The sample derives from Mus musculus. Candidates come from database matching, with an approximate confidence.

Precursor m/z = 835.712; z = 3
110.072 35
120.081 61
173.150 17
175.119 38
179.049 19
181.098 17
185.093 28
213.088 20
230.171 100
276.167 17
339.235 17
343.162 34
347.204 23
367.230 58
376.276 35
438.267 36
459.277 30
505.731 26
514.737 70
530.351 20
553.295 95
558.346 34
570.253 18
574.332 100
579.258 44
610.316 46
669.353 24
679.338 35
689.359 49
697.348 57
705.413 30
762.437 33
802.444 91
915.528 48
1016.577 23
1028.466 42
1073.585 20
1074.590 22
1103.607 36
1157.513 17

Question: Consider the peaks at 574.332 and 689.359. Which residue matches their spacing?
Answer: Subtraction gives 115.027, which matches the residue mass of aspartate (D) (115.027).

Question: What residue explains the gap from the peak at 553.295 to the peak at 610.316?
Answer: Between the peaks lies a gap of 57.021, matching glycine (G), for which the residue mass is 57.021.

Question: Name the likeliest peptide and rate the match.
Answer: [TMT6plex]-HADGSFS[Phospho]DEM[Oxidation]STILDNLATR, 0.95

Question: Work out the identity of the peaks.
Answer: 574.332 is y(5); 230.171 is tag ion; 553.295 is b(3); 802.444 is y(7); 514.737 is b(8)-H3PO4++; 120.081 is imm. F; 367.230 is b(1); 697.348 is b(5); 689.359 is y(6); 915.528 is y(8); 610.316 is b(4); 579.258 is b(9)-H3PO4++; 1028.466 is b(8)-H3PO4; 175.119 is y(1); 1103.607 is y(10); 438.267 is b(2); 679.338 is b(5)-H2O; 110.072 is imm. H; 343.162 is int LDN; 669.353 is a(5); 1016.577 is y(9); 347.204 is y(3); 276.167 is y(2); 339.235 is a(1); 1157.513 is b(9)-H3PO4

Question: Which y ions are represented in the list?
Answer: y1, y2, y3, y5, y6, y7, y8, y9 and y10.

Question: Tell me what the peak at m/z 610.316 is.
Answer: Ion: b(4). m/z: 610.316. Corresponds to the first 4 residues (HADG), charge 1+.